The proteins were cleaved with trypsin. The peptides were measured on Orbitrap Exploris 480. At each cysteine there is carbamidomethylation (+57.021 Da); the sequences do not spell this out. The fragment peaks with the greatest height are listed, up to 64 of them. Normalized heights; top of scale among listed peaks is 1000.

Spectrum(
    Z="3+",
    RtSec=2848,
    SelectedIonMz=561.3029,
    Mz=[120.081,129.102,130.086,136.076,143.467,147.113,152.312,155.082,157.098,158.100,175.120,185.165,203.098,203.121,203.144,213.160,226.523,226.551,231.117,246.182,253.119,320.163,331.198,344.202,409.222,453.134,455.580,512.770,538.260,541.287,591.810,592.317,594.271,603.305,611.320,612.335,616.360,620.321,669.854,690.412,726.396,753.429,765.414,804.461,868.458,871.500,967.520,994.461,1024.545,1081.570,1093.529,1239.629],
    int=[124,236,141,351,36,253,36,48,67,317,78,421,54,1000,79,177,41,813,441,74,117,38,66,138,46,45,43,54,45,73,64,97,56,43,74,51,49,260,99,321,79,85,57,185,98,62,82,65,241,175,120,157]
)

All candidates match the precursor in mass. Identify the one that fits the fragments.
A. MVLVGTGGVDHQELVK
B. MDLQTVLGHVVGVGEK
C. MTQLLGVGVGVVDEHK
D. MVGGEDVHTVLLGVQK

The peptide is MVLVGTGGVDHQELVK (A). b and y ions matched: 17 for A, 2 for B, 1 for C and 3 for D.

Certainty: 99%
Identified fragments: 129.102 y1-H2O, 130.086 y1-NH3, 147.113 y1, 157.098 VG internal, 185.165 VL-CO internal, 203.121 a2, 213.160 VL internal, 231.117 b2, 246.182 y2, 344.202 b3, 512.770 y9^2, 541.287 y10^2, 591.810 y11^2, 611.320 y12-H2O^2, 616.360 y5, 620.321 y12^2, 669.854 y13^2, 726.396 y14^2, 753.429 y6, 868.458 y7, 967.520 y8, 1024.545 y9, 1081.570 y10, 1239.629 y12